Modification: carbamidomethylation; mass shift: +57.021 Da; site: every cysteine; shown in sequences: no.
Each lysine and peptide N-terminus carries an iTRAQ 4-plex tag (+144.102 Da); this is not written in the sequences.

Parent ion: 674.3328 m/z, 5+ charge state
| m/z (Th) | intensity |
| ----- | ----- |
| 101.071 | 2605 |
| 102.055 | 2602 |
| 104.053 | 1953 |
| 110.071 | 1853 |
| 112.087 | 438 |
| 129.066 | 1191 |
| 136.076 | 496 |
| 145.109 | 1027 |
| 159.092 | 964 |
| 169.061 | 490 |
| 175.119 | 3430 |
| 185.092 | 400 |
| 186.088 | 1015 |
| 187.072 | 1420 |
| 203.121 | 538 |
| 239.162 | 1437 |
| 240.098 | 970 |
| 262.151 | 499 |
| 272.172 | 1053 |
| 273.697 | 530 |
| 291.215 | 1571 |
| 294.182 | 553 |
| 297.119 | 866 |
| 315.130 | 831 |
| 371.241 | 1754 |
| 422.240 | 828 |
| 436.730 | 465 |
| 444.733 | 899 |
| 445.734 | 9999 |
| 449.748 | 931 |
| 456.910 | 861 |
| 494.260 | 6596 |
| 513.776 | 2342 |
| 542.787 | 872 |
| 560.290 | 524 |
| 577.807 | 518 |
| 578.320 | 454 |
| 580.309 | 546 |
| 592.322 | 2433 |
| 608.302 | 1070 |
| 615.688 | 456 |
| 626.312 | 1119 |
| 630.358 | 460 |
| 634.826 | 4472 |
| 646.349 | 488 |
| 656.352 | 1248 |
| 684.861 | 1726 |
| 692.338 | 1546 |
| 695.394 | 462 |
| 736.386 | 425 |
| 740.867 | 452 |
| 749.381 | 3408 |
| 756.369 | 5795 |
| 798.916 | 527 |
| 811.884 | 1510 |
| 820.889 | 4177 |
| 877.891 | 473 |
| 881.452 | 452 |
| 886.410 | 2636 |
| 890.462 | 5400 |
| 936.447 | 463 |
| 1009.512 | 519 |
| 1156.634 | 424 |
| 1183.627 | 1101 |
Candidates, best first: {"RPQYSNPPVQGEVMEGADNQGAGEQGRPVR": "99%"}
Elemental formula: C137[13C]3H223N46[15N]O48S
Calculated mass: 3366.6245 Da
Mass error: +0.9 ppm
Matched intensity: 84%
Backbone bonds with an ion: 17 of 29
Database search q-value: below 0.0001
Measured neutral mass: 3366.628 Da
Order taken from the database: R1-N6, G16-A17, G21-A22, G23-R27, P28-V29
Fragment assignments:
m/z 101.071: imm Q
m/z 102.055: imm E
m/z 104.053: imm M
m/z 112.087: imm R-NH3
m/z 129.066: internal GA
m/z 136.076: imm Y
m/z 145.109: tag ion
m/z 169.061: internal GE-H2O
m/z 175.119: y(1)
m/z 186.088: internal QG
m/z 187.072: internal GE
m/z 294.182: internal PPV
m/z 297.119: internal QGE-H2O
m/z 315.130: internal QGE
m/z 371.241: y(3)
m/z 422.240: internal PPVQ
m/z 436.730: b(6)-H2O++
m/z 445.734: b(6)++
m/z 449.748: y(8)++
m/z 494.260: b(7)++
m/z 513.776: y(10)++
m/z 542.787: b(8)++
m/z 577.807: y(11)++
m/z 592.322: b(9)++
m/z 608.302: internal PPVQGE
m/z 626.312: y(12)-NH3++
m/z 634.826: y(12)++
m/z 656.352: b(10)++
m/z 684.861: b(11)++
m/z 692.338: y(13)++
m/z 695.394: y(6)-NH3
m/z 740.867: b(12)-NH3++
m/z 749.381: b(12)++
m/z 756.369: y(15)++
m/z 798.916: b(13)++
m/z 811.884: y(16)-H2O++
m/z 820.889: y(16)++
m/z 877.891: y(17)-NH3++
m/z 881.452: y(8)-NH3
m/z 886.410: y(17)++
m/z 890.462: b(6)
m/z 1009.512: y(10)-NH3
m/z 1183.627: b(9)

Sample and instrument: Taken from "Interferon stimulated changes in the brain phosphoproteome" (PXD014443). Sample organism: Mus musculus. Recorded for this sample: material: primary astrocytes; extract: singly phosphorylated peptides; fraction: 2. The enzyme used for digestion was trypsin. Recorded on Q Exactive.